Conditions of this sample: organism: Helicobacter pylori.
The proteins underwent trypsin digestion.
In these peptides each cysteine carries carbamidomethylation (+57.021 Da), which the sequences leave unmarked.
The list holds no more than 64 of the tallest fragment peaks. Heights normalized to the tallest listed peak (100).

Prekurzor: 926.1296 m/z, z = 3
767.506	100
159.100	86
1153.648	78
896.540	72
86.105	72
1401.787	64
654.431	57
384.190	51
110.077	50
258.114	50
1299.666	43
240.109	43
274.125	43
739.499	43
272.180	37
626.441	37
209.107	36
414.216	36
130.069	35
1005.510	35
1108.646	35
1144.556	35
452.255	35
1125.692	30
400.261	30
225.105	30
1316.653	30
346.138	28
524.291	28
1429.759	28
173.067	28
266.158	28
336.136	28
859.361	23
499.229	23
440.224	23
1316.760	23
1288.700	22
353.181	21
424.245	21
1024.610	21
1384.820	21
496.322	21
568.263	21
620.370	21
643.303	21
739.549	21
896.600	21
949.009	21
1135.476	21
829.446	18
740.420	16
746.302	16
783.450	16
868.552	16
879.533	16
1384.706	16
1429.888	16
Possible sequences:
1) RLSALLLEQEYLEHSNLYDWLNG, 0.90
Calculated monoisotopic mass: 2775.3868 Da | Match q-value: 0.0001 | Measured neutral mass: 2775.367 Da | Residues the ladder does not order: R1-L6, Y11-N16, Y18-D19, W20-G23
Explained peaks:
654.43  b6+
767.51  b7+
868.55  a8+
879.53  b8-NH3+
896.54  b8+
949.01  b16++
1005.51  b17++
1024.61  b9+
1144.56  b19++
1153.65  b10+
1299.67  b11-NH3+